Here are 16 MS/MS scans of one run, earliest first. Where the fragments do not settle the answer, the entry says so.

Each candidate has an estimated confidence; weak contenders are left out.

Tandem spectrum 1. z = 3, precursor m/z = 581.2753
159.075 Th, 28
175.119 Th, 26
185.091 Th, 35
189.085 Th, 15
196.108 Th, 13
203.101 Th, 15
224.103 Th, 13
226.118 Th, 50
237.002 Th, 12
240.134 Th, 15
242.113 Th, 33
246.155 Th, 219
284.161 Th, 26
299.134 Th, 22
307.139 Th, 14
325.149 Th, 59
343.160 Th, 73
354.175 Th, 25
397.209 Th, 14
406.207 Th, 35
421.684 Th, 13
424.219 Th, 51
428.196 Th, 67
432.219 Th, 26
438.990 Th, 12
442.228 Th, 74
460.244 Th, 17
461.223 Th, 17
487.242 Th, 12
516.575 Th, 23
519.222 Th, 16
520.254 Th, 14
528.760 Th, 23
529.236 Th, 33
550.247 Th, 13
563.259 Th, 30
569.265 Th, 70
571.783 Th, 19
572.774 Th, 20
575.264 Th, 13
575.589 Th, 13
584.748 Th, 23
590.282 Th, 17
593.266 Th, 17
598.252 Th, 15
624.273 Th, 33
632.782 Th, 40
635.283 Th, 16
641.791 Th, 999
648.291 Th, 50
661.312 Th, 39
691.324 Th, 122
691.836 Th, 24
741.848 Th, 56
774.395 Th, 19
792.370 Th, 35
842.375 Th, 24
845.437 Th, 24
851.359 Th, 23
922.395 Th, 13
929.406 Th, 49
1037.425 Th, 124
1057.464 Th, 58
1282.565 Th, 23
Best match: GTTTVPQQSH[Carbamidomethyl]TDADAR (0.90)
Mods: carbamidomethylation on H10 | Elemental formula: C69H112N24O29 | Calculated mass: 1740.8027 Da | Stretches of unproven order: G1-T2, T4-V5, T11-D12
Peak identities: 159.075 (b2), 175.119 (y1), 185.091 (internal TT-H2O), 203.101 (internal TT), 226.118 (internal PQ), 242.113 (b3-H2O), 246.155 (y2), 343.160 (b4-H2O), 354.175 (internal PQQ), 421.684 (y7 2+), 432.219 (y4), 442.228 (b5-H2O), 460.244 (b5), 529.236 (y9 2+), 575.264 (p-H2O 3+), 584.748 (y10-NH3 2+), 593.266 (y10 2+), 632.782 (y11-H2O 2+), 641.791 (y11 2+), 648.291 (y6), 691.324 (b13 2+), 741.848 (y13 2+), 792.370 (y14 2+), 842.375 (y7), 929.406 (y8), 1057.464 (y9), 1282.565 (y11)

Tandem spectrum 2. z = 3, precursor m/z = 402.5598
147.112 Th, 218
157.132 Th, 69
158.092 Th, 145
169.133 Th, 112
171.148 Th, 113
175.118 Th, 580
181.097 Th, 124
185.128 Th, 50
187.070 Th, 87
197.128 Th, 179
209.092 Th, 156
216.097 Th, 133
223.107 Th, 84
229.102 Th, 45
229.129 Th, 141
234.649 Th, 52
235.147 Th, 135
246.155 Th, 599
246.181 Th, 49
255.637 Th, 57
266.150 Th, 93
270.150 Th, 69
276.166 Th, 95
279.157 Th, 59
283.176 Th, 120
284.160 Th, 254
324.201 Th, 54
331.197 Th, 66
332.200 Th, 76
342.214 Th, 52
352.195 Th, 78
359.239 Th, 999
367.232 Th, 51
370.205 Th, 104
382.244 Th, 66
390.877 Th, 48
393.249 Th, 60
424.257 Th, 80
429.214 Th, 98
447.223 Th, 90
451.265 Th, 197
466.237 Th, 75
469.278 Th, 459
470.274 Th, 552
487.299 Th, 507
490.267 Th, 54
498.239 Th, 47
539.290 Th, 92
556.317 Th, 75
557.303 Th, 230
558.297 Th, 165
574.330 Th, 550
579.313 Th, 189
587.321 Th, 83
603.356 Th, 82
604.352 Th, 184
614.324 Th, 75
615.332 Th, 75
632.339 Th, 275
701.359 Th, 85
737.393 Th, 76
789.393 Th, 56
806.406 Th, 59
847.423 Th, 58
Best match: [Carbamidomethyl]-KPVSYSQLAR (0.65)
Peak identities: 157.132 (internal LA-CO), 158.092 (y1-NH3), 169.133 (internal PV-CO), 175.118 (y1), 185.128 (internal LA), 197.128 (internal PV), 216.097 (internal SQ), 229.129 (y2-NH3), 246.155 (y2), 266.150 (b2-NH3), 279.157 (y5-NH3 2+), 283.176 (b2), 284.160 (internal PVS), 342.214 (y3-NH3), 359.239 (y3), 382.244 (b3), 447.223 (internal PVSY), 451.265 (b4-H2O), 469.278 (b4), 470.274 (y4-NH3), 487.299 (y4), 556.317 (y5-H2O), 557.303 (y5-NH3), 574.330 (y5), 614.324 (b5-H2O), 632.339 (b5), 701.359 (b6-H2O), 737.393 (y6), 806.406 (y7-H2O), 847.423 (b7)

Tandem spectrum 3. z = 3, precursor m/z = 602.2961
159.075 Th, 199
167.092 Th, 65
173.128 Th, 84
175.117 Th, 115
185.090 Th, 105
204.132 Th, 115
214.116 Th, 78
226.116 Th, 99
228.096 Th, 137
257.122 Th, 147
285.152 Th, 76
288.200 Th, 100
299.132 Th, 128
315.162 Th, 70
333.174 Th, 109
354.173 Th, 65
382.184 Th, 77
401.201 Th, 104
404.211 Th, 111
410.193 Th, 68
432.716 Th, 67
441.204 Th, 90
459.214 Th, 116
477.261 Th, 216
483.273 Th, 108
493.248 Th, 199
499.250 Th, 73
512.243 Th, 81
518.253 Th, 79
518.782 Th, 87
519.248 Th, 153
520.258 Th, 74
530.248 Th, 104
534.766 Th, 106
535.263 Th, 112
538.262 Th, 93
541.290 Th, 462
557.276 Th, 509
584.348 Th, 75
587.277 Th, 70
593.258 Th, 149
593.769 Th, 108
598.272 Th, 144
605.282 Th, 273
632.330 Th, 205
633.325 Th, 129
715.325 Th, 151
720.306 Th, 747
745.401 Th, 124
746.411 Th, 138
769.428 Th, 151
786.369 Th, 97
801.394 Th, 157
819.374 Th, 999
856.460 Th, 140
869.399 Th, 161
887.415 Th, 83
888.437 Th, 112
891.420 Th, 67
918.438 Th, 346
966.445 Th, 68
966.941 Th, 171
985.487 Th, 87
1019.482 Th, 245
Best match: ASSAAAAANATVVDSNAE[Carbamidomethyl]K (0.35); alternatively ASSAAAAANATVVDSNAEK[Carbamidomethyl] (0.35)
Positional isomers that this scan does not fully resolve.
Peak identities (top candidate): 159.075 (b2), 167.092 (y2 2+), 214.116 (internal AAA), 228.096 (b3-H2O), 257.122 (internal AAN), 285.152 (internal AAAA), 299.132 (b4-H2O), 315.162 (y2-H2O), 333.174 (y2), 401.201 (internal VVDS), 404.211 (y3), 410.193 (y7 2+), 441.204 (b6-H2O), 459.214 (b6), 512.243 (b7-H2O), 518.253 (y4), 530.248 (b7), 587.277 (y5-H2O), 605.282 (y5), 715.325 (b9), 720.306 (y6), 786.369 (b10), 819.374 (y7), 869.399 (b11-H2O), 887.415 (b11), 918.438 (y8), 1019.482 (y9)

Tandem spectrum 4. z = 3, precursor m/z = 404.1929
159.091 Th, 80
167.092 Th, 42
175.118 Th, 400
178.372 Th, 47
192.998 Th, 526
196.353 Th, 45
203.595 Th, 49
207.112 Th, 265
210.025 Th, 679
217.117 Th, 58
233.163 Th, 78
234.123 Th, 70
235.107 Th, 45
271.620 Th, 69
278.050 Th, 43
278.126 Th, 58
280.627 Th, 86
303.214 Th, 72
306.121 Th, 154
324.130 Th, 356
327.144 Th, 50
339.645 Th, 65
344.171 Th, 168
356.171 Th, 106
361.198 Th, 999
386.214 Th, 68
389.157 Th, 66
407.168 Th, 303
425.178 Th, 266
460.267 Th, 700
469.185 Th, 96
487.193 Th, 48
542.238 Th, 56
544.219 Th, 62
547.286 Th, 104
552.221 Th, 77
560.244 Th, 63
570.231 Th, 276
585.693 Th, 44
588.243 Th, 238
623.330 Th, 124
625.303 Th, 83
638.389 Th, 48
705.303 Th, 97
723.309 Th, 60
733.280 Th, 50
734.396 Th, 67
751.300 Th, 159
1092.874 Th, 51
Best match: EH[Carbamidomethyl]TYYVWR (0.45); alternatively [Carbamidomethyl]-EHTYYVWR (0.20); alternatively E[Carbamidomethyl]HTYYVWR (0.05)
Positional isomers that this scan does not fully resolve.
Peak identities (top candidate): 159.091 (imm(W)), 175.118 (y1), 306.121 (b2-H2O), 324.130 (b2), 344.171 (y2-NH3), 361.198 (y2), 407.168 (b3-H2O), 425.178 (b3), 460.267 (y3), 560.244 (a4), 570.231 (b4-H2O), 588.243 (b4), 623.330 (y4), 723.309 (a5), 751.300 (b5)

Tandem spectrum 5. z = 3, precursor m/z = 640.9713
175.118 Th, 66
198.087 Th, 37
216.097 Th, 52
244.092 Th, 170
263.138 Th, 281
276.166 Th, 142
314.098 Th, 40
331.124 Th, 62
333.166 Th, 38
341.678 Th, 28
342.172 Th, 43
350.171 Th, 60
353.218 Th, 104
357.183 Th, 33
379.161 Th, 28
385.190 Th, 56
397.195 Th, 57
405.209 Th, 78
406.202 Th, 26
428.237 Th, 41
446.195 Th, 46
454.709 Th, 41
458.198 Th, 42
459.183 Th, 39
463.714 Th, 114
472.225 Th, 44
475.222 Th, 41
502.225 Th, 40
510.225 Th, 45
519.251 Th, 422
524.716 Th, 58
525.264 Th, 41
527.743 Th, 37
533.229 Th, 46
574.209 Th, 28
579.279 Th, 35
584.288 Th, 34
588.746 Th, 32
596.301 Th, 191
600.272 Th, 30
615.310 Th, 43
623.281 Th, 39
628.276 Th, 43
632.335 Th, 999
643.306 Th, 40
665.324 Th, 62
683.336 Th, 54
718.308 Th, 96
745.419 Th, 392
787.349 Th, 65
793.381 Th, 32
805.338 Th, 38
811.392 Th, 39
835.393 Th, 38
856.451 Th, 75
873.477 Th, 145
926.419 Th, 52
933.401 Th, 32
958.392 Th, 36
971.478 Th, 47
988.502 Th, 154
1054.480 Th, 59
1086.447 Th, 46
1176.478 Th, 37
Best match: TQETLEEGC[Carbamidomethyl]QLIDKAW (0.90)
Mods: carbamidomethylation on C9 | Elemental formula: C82H129N21O30S | Calculated mass: 1919.8935 Da | Protein's organism: Arabidopsis thaliana | Peptide ends: one end was not made by the enzyme | Stretches of unproven order: T1-C9, D13-W16
Peak identities: 428.237 (y7-H2O 2+), 502.225 (y4-NH3), 519.251 (y4), 615.310 (y5-NH3), 632.335 (y5), 745.419 (y6), 856.451 (y7-NH3), 873.477 (y7), 1176.478 (b10)

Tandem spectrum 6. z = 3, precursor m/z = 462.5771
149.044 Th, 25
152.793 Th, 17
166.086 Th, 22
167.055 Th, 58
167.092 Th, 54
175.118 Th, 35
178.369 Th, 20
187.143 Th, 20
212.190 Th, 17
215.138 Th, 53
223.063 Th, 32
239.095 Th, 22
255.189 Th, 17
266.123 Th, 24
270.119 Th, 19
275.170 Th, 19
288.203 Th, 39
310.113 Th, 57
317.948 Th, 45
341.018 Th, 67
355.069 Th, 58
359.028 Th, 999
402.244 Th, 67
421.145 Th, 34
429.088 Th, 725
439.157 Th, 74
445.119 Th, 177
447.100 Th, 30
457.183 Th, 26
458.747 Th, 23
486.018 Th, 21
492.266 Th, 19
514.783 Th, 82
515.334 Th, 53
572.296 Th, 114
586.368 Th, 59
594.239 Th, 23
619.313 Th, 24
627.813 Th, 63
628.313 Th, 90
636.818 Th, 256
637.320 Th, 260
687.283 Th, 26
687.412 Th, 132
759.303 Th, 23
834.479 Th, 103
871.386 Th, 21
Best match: IEDH[Carbamidomethyl]FTALNLR (0.75)
Peak identities: 175.118 (y1), 215.138 (a2), 288.203 (y2), 402.244 (y3), 421.145 (internal EDH[Carbamidomethyl]-H2O), 439.157 (internal EDH[Carbamidomethyl]), 457.183 (internal DH[Carbamidomethyl]F), 514.783 (y8 2+), 572.296 (y9 2+), 586.368 (y5), 627.813 (y10-H2O 2+), 628.313 (y10-H2O 2+ iso1), 636.818 (y10 2+), 637.320 (y10 2+ iso1), 687.412 (y6), 834.479 (y7), 871.386 (b7)

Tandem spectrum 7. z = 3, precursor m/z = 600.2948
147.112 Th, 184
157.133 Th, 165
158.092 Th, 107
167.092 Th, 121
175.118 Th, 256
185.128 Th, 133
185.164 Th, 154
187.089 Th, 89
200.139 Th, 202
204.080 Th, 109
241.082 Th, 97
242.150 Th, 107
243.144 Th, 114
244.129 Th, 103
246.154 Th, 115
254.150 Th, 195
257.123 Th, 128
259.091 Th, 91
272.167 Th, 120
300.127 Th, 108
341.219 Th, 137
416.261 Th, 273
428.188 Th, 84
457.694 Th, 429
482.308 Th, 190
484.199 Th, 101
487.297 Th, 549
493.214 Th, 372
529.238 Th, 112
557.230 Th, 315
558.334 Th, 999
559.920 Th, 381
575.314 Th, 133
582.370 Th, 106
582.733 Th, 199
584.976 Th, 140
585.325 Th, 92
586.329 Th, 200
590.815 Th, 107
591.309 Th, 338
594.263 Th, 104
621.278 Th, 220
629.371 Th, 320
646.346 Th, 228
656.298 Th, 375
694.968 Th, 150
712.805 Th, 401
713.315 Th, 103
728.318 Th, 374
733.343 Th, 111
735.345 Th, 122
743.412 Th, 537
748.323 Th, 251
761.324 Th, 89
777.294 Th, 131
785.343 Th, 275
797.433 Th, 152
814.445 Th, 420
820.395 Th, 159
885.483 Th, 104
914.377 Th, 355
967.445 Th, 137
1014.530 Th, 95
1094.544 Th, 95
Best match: [Carbamidomethyl]-NQQEVEEAANAAAVAAR (0.70)
Peak identities: 158.092 (y1-NH3), 175.118 (y1), 241.082 (internal EE-H2O), 242.150 (internal AAV), 246.154 (y2), 257.123 (internal QQ), 259.091 (internal EE), 300.127 (b2), 416.261 (y4), 428.188 (b3), 487.297 (y5), 529.238 (a4), 557.230 (b4), 558.334 (y6), 629.371 (y7), 656.298 (b5), 743.412 (y8), 785.343 (b6), 797.433 (y9-NH3), 814.445 (y9), 885.483 (y10), 914.377 (b7), 1014.530 (y11)

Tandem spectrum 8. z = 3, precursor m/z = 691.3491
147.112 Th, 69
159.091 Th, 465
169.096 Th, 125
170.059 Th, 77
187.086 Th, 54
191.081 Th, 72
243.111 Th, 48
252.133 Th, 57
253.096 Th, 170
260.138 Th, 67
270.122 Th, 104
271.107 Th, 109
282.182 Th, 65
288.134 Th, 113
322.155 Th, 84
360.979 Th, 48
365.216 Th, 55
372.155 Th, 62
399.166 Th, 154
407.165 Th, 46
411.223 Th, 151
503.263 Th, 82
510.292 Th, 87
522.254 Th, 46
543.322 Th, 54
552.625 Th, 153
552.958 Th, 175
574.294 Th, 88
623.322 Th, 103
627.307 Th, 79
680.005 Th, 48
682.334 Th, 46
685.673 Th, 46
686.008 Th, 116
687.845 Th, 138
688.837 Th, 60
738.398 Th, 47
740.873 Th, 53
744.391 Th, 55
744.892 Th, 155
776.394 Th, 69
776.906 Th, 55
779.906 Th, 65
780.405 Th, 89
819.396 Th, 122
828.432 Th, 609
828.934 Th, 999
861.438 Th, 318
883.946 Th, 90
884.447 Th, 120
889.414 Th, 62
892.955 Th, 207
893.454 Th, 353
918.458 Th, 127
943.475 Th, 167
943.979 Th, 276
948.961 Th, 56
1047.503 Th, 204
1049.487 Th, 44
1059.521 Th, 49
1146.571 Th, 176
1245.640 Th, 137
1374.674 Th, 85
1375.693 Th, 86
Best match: WTEPALEVVEVC[Carbamidomethyl]RPC[Carbamidomethyl]VK (0.99)
Mods: carbamidomethylation on C12 and carbamidomethylation on C15 | Elemental formula: C91H146N24O27S2 | Calculated mass: 2071.0231 Da | Peptide ends: one end was not made by the enzyme | Stretches of unproven order: C12-R13, P14-V16
Peak identities: 147.112 (y1), 159.091 (imm(W)), 169.096 (internal PA), 252.133 (y4 2+), 260.138 (a2), 270.122 (b2-H2O), 282.182 (internal PAL), 288.134 (b2), 399.166 (b3-H2O), 411.223 (internal EPAL), 503.263 (y4), 510.292 (internal PALEV), 552.625 (y14 3+), 552.958 (y14 3+ iso1), 623.322 (y10 2+), 685.673 (p-NH3 3+), 687.845 (y11 2+), 744.391 (y12 2+), 779.906 (y13 2+), 780.405 (y13 2+ iso1), 819.396 (y6), 828.432 (y14 2+), 828.934 (y14 2+ iso1), 883.946 (y15-H2O 2+), 884.447 (y15-NH3 2+), 892.955 (y15 2+), 893.454 (y15 2+ iso1), 918.458 (y7), 943.475 (y16 2+), 943.979 (y16 2+ iso1), 1047.503 (y8), 1146.571 (y9), 1245.640 (y10), 1374.674 (y11)

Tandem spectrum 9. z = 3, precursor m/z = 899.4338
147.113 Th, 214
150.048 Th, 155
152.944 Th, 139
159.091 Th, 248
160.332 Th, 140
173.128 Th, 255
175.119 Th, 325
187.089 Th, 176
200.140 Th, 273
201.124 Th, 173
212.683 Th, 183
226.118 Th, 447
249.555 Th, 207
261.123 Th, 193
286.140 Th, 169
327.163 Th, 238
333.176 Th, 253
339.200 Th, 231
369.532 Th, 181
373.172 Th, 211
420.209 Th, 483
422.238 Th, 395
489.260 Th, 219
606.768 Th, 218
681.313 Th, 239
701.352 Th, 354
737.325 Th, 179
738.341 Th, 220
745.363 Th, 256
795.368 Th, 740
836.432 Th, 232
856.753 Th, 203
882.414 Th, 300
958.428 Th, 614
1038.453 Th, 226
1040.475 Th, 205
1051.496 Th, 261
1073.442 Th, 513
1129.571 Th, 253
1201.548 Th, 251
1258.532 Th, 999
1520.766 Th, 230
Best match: DGISTNLANPQLTLGQDYGGNFSE[Carbamidomethyl]K (0.90)
Mods: carbamidomethylation on E24 | Elemental formula: C115H178N32O43 | Calculated mass: 2695.2726 Da | Stretches of unproven order: D1-I3, T5-L7, A8-L14, G15-Q16, N21-F22
Peak identities: 147.113 (y1), 173.128 (internal IS-CO), 201.124 (internal IS), 226.118 (internal PQ), 286.140 (b3), 333.176 (y2), 339.200 (internal PQL), 373.172 (b4), 420.209 (y3), 681.313 (y5), 701.352 (b7), 738.341 (y6), 795.368 (y7), 958.428 (y8), 1073.442 (y9), 1258.532 (y11)

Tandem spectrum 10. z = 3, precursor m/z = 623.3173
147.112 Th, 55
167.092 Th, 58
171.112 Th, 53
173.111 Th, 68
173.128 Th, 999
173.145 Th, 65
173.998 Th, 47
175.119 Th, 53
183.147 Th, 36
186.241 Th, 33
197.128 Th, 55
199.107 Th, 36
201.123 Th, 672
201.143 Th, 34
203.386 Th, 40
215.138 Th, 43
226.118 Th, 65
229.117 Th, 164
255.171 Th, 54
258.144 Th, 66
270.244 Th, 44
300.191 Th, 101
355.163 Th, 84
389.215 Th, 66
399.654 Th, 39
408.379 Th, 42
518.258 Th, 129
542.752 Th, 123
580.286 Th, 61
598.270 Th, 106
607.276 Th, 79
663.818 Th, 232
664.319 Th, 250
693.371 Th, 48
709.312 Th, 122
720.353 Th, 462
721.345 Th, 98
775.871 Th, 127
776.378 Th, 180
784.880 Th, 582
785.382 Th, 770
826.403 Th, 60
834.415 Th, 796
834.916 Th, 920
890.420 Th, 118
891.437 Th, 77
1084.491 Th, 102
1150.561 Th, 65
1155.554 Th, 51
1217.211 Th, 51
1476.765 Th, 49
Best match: SLVEIIEH[Carbamidomethyl]GLSDENQK (0.70)
Peak identities: 147.112 (y1), 171.112 (internal GL), 173.128 (a2), 201.123 (b2), 229.117 (internal VE), 258.144 (y2-NH3), 300.191 (b3), 389.215 (y3), 518.258 (y4), 542.752 (y9 2+), 598.270 (y10-H2O 2+), 607.276 (y10 2+), 663.818 (y11 2+), 664.319 (y11 2+ iso1), 720.353 (y12 2+), 775.871 (y13-H2O 2+), 776.378 (y13-NH3 2+), 784.880 (y13 2+), 785.382 (y13 2+ iso1), 834.415 (y14 2+), 834.916 (y14 2+ iso1), 890.420 (y8), 1084.491 (y9)

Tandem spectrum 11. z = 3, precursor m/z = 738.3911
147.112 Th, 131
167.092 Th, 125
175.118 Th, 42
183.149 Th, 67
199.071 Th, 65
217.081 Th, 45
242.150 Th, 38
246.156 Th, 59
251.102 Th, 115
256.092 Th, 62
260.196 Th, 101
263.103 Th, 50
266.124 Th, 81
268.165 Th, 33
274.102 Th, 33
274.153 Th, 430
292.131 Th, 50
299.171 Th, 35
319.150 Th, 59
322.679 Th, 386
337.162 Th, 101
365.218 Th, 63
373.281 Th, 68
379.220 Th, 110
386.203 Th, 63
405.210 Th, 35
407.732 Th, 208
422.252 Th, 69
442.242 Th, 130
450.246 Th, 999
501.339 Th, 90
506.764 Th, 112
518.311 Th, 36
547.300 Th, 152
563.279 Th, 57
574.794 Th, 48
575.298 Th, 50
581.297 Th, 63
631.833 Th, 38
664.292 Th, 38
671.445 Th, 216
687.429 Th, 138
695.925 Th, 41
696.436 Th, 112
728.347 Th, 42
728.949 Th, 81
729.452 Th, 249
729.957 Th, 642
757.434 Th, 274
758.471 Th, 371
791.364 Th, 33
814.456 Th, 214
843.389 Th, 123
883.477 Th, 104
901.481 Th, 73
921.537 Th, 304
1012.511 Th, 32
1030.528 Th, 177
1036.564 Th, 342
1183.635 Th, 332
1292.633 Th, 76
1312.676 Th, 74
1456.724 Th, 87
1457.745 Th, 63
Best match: H[Carbamidomethyl]AALPPLGSEFDYSGLQIIK (0.65); alternatively [Carbamidomethyl]-HAALPPLGSEFDYSGLQIIK (0.10)
Positional isomers that this scan does not fully resolve.
Peak identities (top candidate): 147.112 (y1), 167.092 (a1), 199.071 (internal SE-H2O), 217.081 (internal SE), 242.150 (internal LQ), 251.102 (internal YS), 256.092 (internal GSE-H2O), 260.196 (y2), 263.103 (internal FD), 266.124 (b2), 268.165 (internal PLG), 274.102 (internal GSE), 274.153 (b5 2+), 299.171 (internal GLQ), 319.150 (b3-H2O), 322.679 (b6 2+), 337.162 (b3), 365.218 (internal PPLG), 373.281 (y3), 379.220 (b7 2+), 386.203 (internal SGLQ), 407.732 (b8 2+), 422.252 (a4), 442.242 (b9-H2O 2+), 450.246 (b4), 501.339 (y4), 506.764 (b10-H2O 2+), 547.300 (b5), 671.445 (y6), 728.347 (b13 2+), 757.434 (b7), 758.471 (y7), 791.364 (b15-H2O 2+), 814.456 (b8), 883.477 (b9-H2O), 901.481 (b9), 921.537 (y8), 1012.511 (b10-H2O), 1030.528 (b10), 1036.564 (y9), 1183.635 (y10), 1292.633 (b12), 1312.676 (y11), 1456.724 (y13)

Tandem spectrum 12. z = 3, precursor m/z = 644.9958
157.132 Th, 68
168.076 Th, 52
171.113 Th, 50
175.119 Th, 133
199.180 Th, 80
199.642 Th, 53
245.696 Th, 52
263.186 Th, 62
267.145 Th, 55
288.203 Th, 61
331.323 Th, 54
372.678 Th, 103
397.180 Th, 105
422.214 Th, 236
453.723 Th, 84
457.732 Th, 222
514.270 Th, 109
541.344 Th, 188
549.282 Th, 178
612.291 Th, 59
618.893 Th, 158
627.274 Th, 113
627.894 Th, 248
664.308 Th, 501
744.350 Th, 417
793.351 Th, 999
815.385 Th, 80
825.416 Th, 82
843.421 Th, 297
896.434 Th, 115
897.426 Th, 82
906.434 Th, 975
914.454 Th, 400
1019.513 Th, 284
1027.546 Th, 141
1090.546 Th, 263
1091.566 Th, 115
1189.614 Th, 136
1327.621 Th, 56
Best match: SPTSSNAVVAILEDC[Carbamidomethyl]TIR (0.98)
Mods: carbamidomethylation on C15 | Elemental formula: C80H137N23O30S | Calculated mass: 1931.9622 Da | Peptide ends: one end was not made by the enzyme | Stretches of unproven order: S1-V8, C15-T16
Peak identities: 171.113 (internal AV), 175.119 (y1), 288.203 (y2), 397.180 (y6 2+), 453.723 (y7 2+), 549.282 (y4), 627.274 (b7-H2O), 664.308 (y5), 744.350 (b8), 793.351 (y6), 825.416 (b9-H2O), 843.421 (b9), 896.434 (b10-H2O), 897.426 (b10-NH3), 906.434 (y7), 914.454 (b10), 1019.513 (y8), 1027.546 (b11), 1090.546 (y9), 1189.614 (y10)

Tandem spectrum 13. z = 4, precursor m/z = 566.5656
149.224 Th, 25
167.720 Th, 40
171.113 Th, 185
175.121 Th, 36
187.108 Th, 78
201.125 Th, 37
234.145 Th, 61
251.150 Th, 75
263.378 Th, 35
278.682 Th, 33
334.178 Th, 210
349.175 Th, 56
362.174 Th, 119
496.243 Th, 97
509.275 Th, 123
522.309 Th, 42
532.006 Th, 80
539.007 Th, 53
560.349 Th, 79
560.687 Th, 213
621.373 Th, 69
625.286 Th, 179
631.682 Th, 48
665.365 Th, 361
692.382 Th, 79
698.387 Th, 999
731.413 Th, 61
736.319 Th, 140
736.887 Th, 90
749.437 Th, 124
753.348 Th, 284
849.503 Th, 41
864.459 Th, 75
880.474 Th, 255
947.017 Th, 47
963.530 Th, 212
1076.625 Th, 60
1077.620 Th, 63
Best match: AVVTNLH[Carbamidomethyl]LLDLHMQVSLFR (0.45); alternatively AVVTNLHLLDLH[Carbamidomethyl]MQVSLFR (0.15); alternatively AVVTNLHLLD[Carbamidomethyl]LHMQVSLFR (0.05)
Positional isomers that this scan does not fully resolve.
Peak identities (top candidate): 171.113 (b2), 175.121 (y1), 187.108 (internal VS), 201.125 (internal VT), 251.150 (internal LH), 509.275 (y8 2+), 522.309 (y4), 621.373 (y5), 631.682 (y15 3+), 665.365 (y16 3+), 698.387 (y17 3+), 731.413 (y18 3+), 749.437 (y6), 880.474 (y7), 947.017 (y15 2+)

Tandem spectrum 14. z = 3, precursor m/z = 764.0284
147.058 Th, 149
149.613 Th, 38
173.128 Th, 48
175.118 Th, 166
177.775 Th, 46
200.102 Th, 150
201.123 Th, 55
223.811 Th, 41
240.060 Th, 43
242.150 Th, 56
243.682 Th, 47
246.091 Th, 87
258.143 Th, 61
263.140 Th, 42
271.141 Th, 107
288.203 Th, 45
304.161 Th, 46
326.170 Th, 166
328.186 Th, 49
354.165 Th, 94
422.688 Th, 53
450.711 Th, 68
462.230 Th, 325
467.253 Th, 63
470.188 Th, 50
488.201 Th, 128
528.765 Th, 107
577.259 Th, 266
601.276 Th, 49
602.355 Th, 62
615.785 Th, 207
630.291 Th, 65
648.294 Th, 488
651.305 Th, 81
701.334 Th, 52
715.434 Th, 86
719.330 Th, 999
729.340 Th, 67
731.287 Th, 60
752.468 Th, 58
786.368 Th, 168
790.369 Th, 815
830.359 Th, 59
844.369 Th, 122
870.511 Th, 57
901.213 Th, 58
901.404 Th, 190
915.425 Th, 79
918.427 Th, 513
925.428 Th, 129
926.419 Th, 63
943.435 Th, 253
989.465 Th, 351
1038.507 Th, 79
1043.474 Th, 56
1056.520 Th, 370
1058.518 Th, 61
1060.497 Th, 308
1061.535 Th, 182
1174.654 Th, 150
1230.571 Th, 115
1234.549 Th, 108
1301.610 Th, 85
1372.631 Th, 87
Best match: none found

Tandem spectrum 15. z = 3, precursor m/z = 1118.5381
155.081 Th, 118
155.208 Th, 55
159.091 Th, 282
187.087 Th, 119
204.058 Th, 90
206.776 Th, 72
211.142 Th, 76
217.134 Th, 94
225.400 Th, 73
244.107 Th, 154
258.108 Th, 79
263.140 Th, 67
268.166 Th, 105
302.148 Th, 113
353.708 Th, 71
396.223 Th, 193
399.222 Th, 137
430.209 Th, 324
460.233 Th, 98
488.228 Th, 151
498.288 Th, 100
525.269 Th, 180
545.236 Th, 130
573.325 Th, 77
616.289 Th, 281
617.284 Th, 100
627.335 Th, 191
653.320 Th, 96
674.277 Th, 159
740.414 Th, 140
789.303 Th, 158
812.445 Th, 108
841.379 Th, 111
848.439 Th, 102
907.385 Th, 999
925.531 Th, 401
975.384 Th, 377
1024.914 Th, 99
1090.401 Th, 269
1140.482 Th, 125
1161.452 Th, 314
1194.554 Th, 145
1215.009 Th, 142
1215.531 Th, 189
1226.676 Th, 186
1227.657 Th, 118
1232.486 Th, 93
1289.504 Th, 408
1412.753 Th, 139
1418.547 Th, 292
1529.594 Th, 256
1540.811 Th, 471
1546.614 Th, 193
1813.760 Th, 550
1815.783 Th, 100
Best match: GKPTSLVELPFGWQPGIQEGAADWDEDWD[Dehydrated]K (0.85)
Mods: dehydration on D29 | Elemental formula: C154H217N37O48 | Calculated mass: 3352.5677 Da | Stretches of unproven order: G1-E8, P10-G12, P15-I17, W28-K30
Peak identities: 155.081 (internal PG), 159.091 (imm(W)), 211.142 (internal LP), 244.107 (internal GW), 258.108 (internal QE), 268.166 (internal PGI), 302.148 (internal PFG), 396.223 (internal QPGI), 399.222 (internal PTSL), 430.209 (y3), 488.228 (internal PFGW), 498.288 (internal PTSLV), 525.269 (internal PGIQE), 545.236 (y4), 616.289 (internal PFGWQ), 627.335 (internal PTSLVE), 674.277 (y5), 789.303 (y6), 812.445 (b8), 907.385 (y16 2+), 925.531 (b9), 975.384 (y7), 1090.401 (y8), 1161.452 (y9), 1226.676 (b12), 1232.486 (y10), 1289.504 (y11), 1412.753 (b13), 1418.547 (y12), 1529.594 (y13-NH3), 1540.811 (b14), 1546.614 (y13), 1813.760 (y16)

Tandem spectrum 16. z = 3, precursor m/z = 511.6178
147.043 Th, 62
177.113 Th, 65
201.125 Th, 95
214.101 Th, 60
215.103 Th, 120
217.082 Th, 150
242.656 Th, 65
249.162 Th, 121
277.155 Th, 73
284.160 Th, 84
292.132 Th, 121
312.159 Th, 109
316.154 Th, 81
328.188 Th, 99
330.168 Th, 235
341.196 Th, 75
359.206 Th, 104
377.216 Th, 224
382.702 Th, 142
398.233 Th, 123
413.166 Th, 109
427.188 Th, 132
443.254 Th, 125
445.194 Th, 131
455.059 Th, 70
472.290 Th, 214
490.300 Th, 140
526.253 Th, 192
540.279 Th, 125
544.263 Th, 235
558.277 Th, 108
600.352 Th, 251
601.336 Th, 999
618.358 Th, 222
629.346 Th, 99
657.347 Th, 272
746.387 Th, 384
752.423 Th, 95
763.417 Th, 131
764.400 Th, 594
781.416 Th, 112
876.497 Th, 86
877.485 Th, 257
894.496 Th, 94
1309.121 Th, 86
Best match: none found

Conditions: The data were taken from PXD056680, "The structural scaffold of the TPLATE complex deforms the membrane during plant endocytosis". Species of origin: Arabidopsis thaliana. The study determines the structure and flexibility of the plant TPLATE endocytic complex by integrative structural approaches including crosslinking mass spectrometry. The enzyme used for digestion was trypsin.